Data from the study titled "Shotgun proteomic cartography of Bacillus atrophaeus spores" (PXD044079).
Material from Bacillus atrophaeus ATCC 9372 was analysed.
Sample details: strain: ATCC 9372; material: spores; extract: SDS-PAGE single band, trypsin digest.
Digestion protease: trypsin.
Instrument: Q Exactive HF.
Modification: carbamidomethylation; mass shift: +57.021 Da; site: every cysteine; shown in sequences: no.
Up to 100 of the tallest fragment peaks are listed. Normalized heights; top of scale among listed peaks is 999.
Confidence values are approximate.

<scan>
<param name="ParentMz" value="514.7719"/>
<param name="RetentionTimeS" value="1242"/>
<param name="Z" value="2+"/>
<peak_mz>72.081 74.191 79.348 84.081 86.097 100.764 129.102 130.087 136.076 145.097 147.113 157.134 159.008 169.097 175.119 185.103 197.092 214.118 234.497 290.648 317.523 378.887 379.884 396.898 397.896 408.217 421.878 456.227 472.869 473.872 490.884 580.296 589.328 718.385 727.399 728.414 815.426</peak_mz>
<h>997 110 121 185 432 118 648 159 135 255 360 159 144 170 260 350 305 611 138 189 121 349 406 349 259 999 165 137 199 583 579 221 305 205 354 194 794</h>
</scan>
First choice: VNPENTQVK [99%]
PTMs: none | Calculated monoisotopic mass: 1027.5298 Da | Bond coverage: 3 of 8 | From protein: SIR2-like domain-containing protein (BATR1942_18100, A0ABM5M326) | Residues: 286-294 | Measured neutral mass: 1027.529 Da | Order taken from the database: V1-N2, P3-E4, N5-V8
Assignments:
147.113 → y_1+
589.328 → y_5+
815.426 → y_7+
408.217 → y_7++
214.118 → b_2+
129.102 → y_1-H2O+
130.087 → y_1-NH3+
456.227 → y_8-H2O++
197.092 → b_2-NH3+
72.081 → V immonium
84.081 → K-NH3 immonium